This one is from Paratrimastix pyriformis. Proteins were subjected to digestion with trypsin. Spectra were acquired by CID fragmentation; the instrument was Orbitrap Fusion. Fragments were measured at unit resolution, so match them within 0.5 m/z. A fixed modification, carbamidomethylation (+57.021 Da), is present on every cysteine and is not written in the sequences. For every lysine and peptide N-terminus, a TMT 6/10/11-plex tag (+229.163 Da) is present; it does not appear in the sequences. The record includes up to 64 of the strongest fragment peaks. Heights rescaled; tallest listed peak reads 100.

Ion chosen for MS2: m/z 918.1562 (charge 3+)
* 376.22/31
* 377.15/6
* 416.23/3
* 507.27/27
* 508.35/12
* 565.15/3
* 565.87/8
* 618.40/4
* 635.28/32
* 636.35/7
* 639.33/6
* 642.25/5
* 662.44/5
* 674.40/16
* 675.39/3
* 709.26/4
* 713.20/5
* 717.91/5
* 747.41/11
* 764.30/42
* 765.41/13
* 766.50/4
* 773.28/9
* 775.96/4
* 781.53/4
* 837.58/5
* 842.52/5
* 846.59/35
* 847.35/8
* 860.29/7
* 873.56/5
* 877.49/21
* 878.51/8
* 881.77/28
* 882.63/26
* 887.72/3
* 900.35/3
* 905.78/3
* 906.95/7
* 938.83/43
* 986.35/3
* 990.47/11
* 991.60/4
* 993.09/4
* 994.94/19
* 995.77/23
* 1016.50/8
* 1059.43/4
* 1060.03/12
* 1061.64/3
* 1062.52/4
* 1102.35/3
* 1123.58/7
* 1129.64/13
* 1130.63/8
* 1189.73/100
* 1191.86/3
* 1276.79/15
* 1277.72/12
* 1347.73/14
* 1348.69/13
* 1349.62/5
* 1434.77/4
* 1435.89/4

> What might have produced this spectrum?
EVTDVNELFASQEALLEQMK
Assignment confidence: 0.99

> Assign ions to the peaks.
y1 (376.22) | y1 iso1 (377.15) | y2 (507.27) | y2 iso1 (508.35) | y3-NH3 (618.40) | y3 (635.28) | y3 iso1 (636.35) | b4 or b10(2+) (674.40) | b11(2+) (717.91) | y4-NH3 (747.41) | y4 (764.30) | y4 iso1 (765.41) | b5 (773.28) | b13-H2O(2+) (837.58) | b13(2+) (846.59) | y5 (877.49) | y5 iso1 (878.51) | b14(2+) (881.77) | b15(2+) (938.83) | y6 or y15(2+) (990.47) | b16(2+) (994.94) | b7 (1016.50) | b17(2+) (1060.03) | y7 (1061.64) | b18(2+) (1123.58) | b8 (1129.64) | b8 iso1 (1130.63) | b9 (1276.79) | b9 iso1 (1277.72) | b10 (1347.73) | b10 iso1 (1348.69) | b11 (1434.77) | b11 iso1 (1435.89)

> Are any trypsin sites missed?
No missed cleavages.

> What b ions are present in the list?
b5, b7, b8, b9, b10, b11, b13, b14, b15, b16, b17 and b18.

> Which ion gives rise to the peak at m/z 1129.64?
That's b8 at m/z 1129.64, in other words the first 8 residues (EVTDVNEL), charge 1+.